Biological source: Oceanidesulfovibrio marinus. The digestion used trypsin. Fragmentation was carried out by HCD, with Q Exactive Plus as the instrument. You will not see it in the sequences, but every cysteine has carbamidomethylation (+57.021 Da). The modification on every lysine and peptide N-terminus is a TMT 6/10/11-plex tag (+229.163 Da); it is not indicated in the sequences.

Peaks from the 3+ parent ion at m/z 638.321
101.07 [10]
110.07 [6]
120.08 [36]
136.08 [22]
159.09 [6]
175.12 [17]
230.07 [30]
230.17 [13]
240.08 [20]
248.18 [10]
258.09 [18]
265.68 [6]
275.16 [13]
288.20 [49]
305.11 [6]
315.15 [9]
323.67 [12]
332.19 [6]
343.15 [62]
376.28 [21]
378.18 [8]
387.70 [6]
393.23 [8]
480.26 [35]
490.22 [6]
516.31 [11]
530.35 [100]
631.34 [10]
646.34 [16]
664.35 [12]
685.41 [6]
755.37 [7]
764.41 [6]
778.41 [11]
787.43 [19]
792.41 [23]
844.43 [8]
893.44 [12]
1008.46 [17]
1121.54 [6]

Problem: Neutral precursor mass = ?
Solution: Taking the proton mass 1.00728 off the m/z and then multiplying by 3 gives 1911.941 Da.

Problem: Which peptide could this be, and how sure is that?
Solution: YSPSQLDDFDLDLR
Certainty: 0.99
Not ruled out: none

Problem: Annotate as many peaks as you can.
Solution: y(1) (175.12), y(2) (288.20), y(4) (516.31), y(5) (631.34), y(6) (778.41), y(7) (893.44), y(8) (1008.46), y(9) (1121.54), b(1) (393.23), b(2) (480.26), b(4) (664.35), b(5) (792.41), b(4)-18 (646.34), a(5) (764.41), immonium Q (101.07), immonium F (120.08), immonium Y (136.08), cleaved tag (230.17)